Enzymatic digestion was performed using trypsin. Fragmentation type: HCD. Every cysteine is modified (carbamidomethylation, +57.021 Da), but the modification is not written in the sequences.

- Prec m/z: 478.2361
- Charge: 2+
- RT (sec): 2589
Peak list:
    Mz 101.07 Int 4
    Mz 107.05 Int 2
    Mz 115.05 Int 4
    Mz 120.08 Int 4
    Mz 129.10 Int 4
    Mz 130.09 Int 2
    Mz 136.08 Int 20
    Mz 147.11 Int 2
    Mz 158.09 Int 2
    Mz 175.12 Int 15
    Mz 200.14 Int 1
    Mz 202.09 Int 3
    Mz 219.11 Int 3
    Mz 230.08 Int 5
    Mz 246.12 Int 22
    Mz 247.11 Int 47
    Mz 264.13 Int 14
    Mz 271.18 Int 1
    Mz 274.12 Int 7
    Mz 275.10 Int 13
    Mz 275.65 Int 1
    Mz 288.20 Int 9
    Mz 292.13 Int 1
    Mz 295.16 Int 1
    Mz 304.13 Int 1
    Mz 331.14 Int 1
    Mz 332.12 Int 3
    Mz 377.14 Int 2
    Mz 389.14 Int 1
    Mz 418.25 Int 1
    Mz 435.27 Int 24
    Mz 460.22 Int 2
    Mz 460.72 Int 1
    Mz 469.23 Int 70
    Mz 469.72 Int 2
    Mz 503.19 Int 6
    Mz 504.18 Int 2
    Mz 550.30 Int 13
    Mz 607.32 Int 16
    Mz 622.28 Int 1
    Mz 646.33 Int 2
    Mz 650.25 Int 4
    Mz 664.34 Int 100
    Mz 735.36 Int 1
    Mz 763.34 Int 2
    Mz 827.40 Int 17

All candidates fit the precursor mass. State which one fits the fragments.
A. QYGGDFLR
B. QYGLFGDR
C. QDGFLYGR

Selected: A, QYGGDFLR. Matched ions (b and y): 9 for A, 5 for B and 2 for C.

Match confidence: 0.99
Matched peaks: 175.12 is y(1), 288.20 is y(2), 435.27 is y(3), 550.30 is y(4), 275.65 is y(4)²⁺, 607.32 is y(5), 664.34 is y(6), 827.40 is y(7), 292.13 is b(2), 158.09 is y(1)-NH3, 271.18 is y(2)-NH3, 418.25 is y(3)-NH3, 646.33 is y(6)-H2O, 274.12 is b(2)-H2O, 275.10 is b(2)-NH3, 331.14 is b(3)-H2O, 332.12 is b(3)-NH3, 389.14 is b(4)-NH3, 503.19 is b(5)-H2O, 504.18 is b(5)-NH3, 650.25 is b(6)-H2O, 763.34 is b(7)-H2O, 101.07 is a(1), 264.13 is a(2), 469.23 is precursor-H2O²⁺, 469.72 is precursor-NH3²⁺, 115.05 is internal GG, 230.08 is internal GGD, 377.14 is internal GGDF, 120.08 is F immonium, 136.08 is Y immonium